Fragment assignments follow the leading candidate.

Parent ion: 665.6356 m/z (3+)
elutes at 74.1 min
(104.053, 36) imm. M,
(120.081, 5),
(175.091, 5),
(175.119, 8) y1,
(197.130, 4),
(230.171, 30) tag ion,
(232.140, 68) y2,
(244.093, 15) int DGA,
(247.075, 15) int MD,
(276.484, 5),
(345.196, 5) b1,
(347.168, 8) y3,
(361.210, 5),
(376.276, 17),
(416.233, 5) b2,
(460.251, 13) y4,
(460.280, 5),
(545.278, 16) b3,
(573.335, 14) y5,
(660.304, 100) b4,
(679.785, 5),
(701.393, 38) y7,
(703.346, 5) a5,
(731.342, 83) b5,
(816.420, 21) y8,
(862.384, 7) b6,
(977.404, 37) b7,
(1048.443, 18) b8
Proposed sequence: [TMT6plex]-DAEDAMDAMDGALLDGR [50%]; or [TMT6plex]-DAEDAMDAMDGAILDGR [50%]
Mass alone cannot separate the I and L versions.

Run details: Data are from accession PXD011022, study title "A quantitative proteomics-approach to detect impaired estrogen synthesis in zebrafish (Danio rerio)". Origin (species): Danio rerio. Recorded for this sample: material: testis; time: 21 days exposure. The digestion used trypsin. The data come from Q Exactive.